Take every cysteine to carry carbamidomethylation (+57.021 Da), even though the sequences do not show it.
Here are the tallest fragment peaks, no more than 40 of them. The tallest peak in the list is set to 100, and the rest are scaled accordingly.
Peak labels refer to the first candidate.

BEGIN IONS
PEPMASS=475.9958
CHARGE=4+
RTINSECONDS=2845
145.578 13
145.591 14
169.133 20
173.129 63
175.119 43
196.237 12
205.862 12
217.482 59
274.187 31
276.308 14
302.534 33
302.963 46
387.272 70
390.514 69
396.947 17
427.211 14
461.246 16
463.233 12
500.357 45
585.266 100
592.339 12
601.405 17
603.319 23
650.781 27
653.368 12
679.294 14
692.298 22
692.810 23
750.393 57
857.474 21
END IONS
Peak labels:
ion	m/z
y1	175.119
y2	274.187
y3	387.272
b9+++	390.514
b7++	463.233
y4	500.357
b9++	585.266
y5	601.405
b10++	650.781
b11-H2O++	692.298
Match: ARFCPRHEDMTLLVR (0.99)
PTMs: only the fixed ones
Elemental formula: C81H133N27O22S2
Calculated mass: 1899.9560 Da
Error: -1.0 ppm
Protein match: TGF-beta-activated kinase 1 and MAP3K7-binding protein 1 (TAB1, Q15750)
Protein positions: 349-363
Protein's organism: Homo sapiens

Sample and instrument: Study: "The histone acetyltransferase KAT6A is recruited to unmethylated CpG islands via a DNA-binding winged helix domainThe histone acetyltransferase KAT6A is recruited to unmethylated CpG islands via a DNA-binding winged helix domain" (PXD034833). The specimen is from Homo sapiens. Sample conditions: strain: HEK293; material: cells; extract: FLAG immunoprecipitation. The protease here was trypsin. Data were collected with HCD fragmentation on Q Exactive HF.